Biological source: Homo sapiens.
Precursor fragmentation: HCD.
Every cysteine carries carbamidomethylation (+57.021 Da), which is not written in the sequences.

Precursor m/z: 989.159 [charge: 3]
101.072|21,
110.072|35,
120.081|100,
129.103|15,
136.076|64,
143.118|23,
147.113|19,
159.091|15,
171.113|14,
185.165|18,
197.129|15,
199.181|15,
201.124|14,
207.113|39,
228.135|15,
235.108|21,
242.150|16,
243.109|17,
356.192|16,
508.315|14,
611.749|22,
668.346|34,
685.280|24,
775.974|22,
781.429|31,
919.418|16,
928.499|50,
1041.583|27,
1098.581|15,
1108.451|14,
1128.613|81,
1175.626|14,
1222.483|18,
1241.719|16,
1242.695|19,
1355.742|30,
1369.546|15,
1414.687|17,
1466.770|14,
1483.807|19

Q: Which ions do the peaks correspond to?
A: 147.113 = y1; 508.315 = y4; 668.346 = y5; 781.429 = y6; 928.499 = y7; 1041.583 = y8; 1128.613 = y9; 1241.719 = y10; 1355.742 = y11; 1483.807 = y12; 235.108 = b2; 1108.451 = b10; 1222.483 = b11; 611.749 = b11^2+; 1369.546 = b12; 685.280 = b12^2+; 919.418 = b16^2+; 129.103 = y1-H2O; 1466.770 = y12-NH3; 207.113 = a2; 201.124 = internal LS; 228.135 = internal NL; 242.150 = internal IQ; 243.109 = internal QN; 356.192 = internal IQN; 101.072 = imm Q; 120.081 = imm F; 136.076 = imm Y

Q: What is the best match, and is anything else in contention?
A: AYSNGKDDEQNFIQNLSLFLCTFLK, probability 90%

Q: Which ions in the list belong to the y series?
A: y1, y4, y5, y6, y7, y8, y9, y10, y11 and y12.

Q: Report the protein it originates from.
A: Exportin-1 (XPO1, O14980), residues 307 to 331.

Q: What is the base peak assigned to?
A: The ion imm F gives the peak at m/z 120.081; it corresponds to the immonium ion of phenylalanine.

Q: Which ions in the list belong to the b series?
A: b2, b10, b11, b12 and b16.